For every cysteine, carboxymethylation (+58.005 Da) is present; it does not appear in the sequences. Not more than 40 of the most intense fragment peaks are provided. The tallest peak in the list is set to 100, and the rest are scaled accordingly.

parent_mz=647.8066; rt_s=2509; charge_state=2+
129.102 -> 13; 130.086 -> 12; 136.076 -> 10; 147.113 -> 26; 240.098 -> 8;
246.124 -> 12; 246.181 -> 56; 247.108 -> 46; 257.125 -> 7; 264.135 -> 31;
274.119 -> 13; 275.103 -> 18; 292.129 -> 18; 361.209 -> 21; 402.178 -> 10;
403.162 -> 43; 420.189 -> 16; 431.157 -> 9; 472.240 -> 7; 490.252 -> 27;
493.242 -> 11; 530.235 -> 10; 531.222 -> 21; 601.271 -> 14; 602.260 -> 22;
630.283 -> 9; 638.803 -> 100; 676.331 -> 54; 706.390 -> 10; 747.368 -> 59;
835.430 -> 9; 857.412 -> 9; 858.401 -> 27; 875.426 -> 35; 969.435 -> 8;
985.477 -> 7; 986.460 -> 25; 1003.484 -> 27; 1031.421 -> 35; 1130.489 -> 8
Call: QYQQAWEDVK (confidence 99%)
Elemental formula: C58H83N15O19
Monoisotopic mass: 1293.5990 Da
Precursor neutral mass: 1293.599 Da
Stretches of unproven order: Q1-Y2
Fragment annotation: y1 at 147.113, y2 at 246.181, y3 at 361.209, y4 at 490.252, y5 at 676.331, y6 at 747.368, y7 at 875.426, y8 at 1003.484, b2 at 292.129, b3 at 420.189, y1-H2O at 129.102, y1-NH3 at 130.086, y4-H2O at 472.240, y7-H2O at 857.412, y7-NH3 at 858.401, y8-H2O at 985.477, y8-NH3 at 986.460, y8-H2O^2+ at 493.242, b2-H2O at 274.119, b2-NH3 at 275.103, b3-H2O at 402.178, b3-NH3 at 403.162, b4-H2O at 530.235, b4-NH3 at 531.222, b5-H2O at 601.271, b5-NH3 at 602.260, b8-H2O at 1031.421, b9-H2O at 1130.489, a2 at 264.135, precursor-H2O^2+ at 638.803, internal-QQ at 257.125, internal-WED at 431.157, imm(Y) at 136.076

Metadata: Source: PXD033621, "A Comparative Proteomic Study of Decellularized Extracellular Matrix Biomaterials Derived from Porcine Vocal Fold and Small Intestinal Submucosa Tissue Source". The sample was taken from Sus scrofa. Conditions of this sample: material: vocal fold; treatment: native (not decellularized). The proteins were cleaved with trypsin. Instrument: Orbitrap Fusion.